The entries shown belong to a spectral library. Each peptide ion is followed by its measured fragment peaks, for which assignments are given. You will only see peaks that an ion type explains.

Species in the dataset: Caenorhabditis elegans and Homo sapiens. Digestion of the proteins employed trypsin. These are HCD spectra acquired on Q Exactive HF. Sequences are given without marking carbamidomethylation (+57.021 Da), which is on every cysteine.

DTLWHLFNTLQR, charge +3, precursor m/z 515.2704
	110.071 [100] (Imm-H)
	120.080 [54] (Imm-F)
	159.091 [28] (Imm-W)
	175.118 [56] (y1)
	189.087 [87] (a2)
	217.082 [34] (b2)
	223.155 [18] (int. HL-CO)
	251.150 [21] (int. HL)
	303.176 [43] (y2)
	324.143 [55] (int. WH)
	437.230 [53] (int. LWH)
	517.307 [27] (y4)
	631.348 [23] (y5)
	778.420 [50] (y6)
	891.503 [68] (y7)
How sure: 99%

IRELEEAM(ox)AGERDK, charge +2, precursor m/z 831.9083
	129.102 [4] (y1-H2O)
	253.165 [6] (b2-NH3)
	270.191 [3] (b2)
	399.237 [3] (b3)
	418.242 [4] (y3)
	641.365 [5] (b5)
	675.338 [3] (y6)
	701.336 [5] (b12++)
	758.855 [6] (b13++)
	759.358 [7] (b13++ 13C)
	770.406 [5] (b6)
	799.910 [100] (parent-CH4SO++)
	822.902 [8] (parent-H2O++)
	823.395 [12] (parent-NH3++)
How sure: 99%

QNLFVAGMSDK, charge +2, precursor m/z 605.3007
	84.044 [28] (Imm-Q-NH3)
	84.081 [45] (Imm-K-NH3)
	86.096 [100] (Imm-L/I)
	87.055 [19] (Imm-N)
	101.071 [19] (a1)
	120.081 [48] (Imm-F)
	129.102 [58] (y1-H2O)
	130.086 [41] (y1-NH3)
	147.113 [73] (y1)
	225.098 [17] (b2-H2O)
	226.082 [22] (b2-NH3)
	243.109 [20] (b2)
	339.165 [19] (b3-NH3)
	349.170 [21] (y3)
	537.232 [16] (y5)
	608.269 [34] (y6)
	707.345 [25] (y7)
How sure: 99%

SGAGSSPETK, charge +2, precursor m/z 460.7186
	70.065 [21] (Imm-P)
	74.060 [6] (Imm-T)
	84.081 [49] (Imm-K-NH3)
	101.071 [18] (int. GA-CO)
	117.066 [33] (a2)
	129.066 [26] (int. GA)
	129.102 [42] (y1-H2O)
	130.086 [18] (y1-NH3)
	145.061 [100] (b2)
	147.112 [39] (y1)
	216.097 [52] (b3)
	248.160 [30] (y2)
	474.254 [33] (y4)
	561.287 [12] (y5)
	648.320 [11] (y6)
	705.340 [30] (y7)
How sure: 99%

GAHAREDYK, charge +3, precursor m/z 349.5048
	84.044 [6] (Imm-E-H2O)
	84.081 [100] (Imm-K-NH3)
	101.071 [46] (a2)
	101.107 [4] (Imm-K)
	110.071 [76] (Imm-H)
	129.066 [12] (b2)
	129.102 [60] (y1-H2O)
	130.086 [32] (y1-NH3)
	136.076 [36] (Imm-Y)
	147.113 [34] (y1)
	181.109 [2] (int. AH-CO)
	209.102 [10] (int. AH)
	248.114 [9] (b3-H2O)
	266.124 [7] (b3)
	292.164 [3] (y2-H2O)
	310.175 [27] (y2)
	369.169 [3] (b7++)
	472.214 [26] (int. ARED)
	737.337 [3] (b7)
	781.381 [3] (y6)
How sure: 98%